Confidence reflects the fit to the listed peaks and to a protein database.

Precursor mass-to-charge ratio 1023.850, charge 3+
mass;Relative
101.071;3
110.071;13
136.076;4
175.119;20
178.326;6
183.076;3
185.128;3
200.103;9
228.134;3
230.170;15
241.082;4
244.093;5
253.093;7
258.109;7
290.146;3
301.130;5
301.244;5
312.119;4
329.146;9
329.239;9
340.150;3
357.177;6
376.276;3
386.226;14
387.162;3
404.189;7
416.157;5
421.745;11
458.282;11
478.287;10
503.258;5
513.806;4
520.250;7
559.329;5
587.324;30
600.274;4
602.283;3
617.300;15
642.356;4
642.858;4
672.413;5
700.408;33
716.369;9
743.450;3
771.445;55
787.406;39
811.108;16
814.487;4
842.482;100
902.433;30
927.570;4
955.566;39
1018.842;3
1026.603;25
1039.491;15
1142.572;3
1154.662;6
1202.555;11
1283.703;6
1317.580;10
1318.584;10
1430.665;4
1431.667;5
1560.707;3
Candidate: [TMT6plex]-VEQ[Deamidated]IAAIAQELNELDYHDAVNVNDR, probability 99%
Modifications: a TMT 6/10/11-plex tag on the N-terminus and deamidation on Q3 | Theoretical neutral mass: 3068.5254 Da | Matched intensity: 87% | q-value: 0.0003 | Species: Mus musculus | Order not shown by the fragments: L11-E13
Identified fragments: 101.071 Q immonium, 110.071 H immonium, 136.076 Y immonium, 175.119 y1+, 185.128 IA internal, 200.103 AQ internal, 228.134 LN internal, 230.170 tag ion, 244.093 NE internal, 253.093 HD internal, 258.109 QE internal, 290.146 y2+, 301.130 YH internal, 301.244 a1+, 329.146 AQE internal, 329.239 b1+, 357.177 ELN internal, 387.162 y3-NH3+, 404.189 y3+, 416.157 DYH internal, 458.282 b2+, 503.258 y4+, 520.250 y9++, 559.329 a3+, 587.324 b3+, 600.274 y5-NH3+, 617.300 y5+, 672.413 a4+, 700.408 b4+, 716.369 y6+, 743.450 a5+, 771.445 b5+, 787.406 y7+, 814.487 a6+, 842.482 b6+, 902.433 y8+, 927.570 a7+, 955.566 b7+, 1026.603 b8+, 1039.491 y9+, 1154.662 b9+, 1202.555 y10+, 1283.703 b10+, 1317.580 y11+, 1318.584 y11+ 13C, 1430.665 y12+, 1431.667 y12+ 13C

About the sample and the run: The sample was prepared from Mus musculus. Conditions of this sample: strain: C57BL/6J; material: quadriceps muscle; extract: TiO2 phosphopeptide enrichment (acetyl-lysine flow-through); sex: male; mixed groups: young, aged, aged + Corylin, pooled reference. enzyme=trypsin. Spectra were acquired on Orbitrap Fusion Lumos.